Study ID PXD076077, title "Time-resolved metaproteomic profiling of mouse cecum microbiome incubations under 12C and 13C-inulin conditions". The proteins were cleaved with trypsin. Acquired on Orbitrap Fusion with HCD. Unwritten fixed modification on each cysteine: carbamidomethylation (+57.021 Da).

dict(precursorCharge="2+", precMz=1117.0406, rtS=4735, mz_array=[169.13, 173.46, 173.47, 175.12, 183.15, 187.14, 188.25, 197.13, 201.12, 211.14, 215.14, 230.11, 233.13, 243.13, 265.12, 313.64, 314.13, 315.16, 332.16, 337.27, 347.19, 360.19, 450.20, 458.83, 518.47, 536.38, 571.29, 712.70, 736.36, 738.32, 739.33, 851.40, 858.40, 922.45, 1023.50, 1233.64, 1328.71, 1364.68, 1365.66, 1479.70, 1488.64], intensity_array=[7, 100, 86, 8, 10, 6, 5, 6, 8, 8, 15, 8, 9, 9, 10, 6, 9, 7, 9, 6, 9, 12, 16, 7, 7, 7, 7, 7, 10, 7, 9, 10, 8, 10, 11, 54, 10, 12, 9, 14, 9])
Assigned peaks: 347.19 = y3+ | 738.32 = y6+ | 851.40 = y7+ | 922.45 = y8+ | 1023.50 = y9+ | 1233.64 = y11+ | 1364.68 = y12+ | 1479.70 = y13+ | 215.14 = b2+ | 197.13 = b2-H2O+ | 360.19 = b3-H2O+ | 736.36 = b6-H2O+ | 1365.66 = b12-NH3+ | 187.14 = a2+
First choice: LTYTQFDMPLTAIEDFAEK
Confidence: 99%
Modified residues: none
Formula: C102H153N21O33S
Monoisotopic mass: 2232.0660 Da
Precursor error: +0.3 ppm
Bond coverage: 9 of 18
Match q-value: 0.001
Precursor neutral mass: 2232.067 Da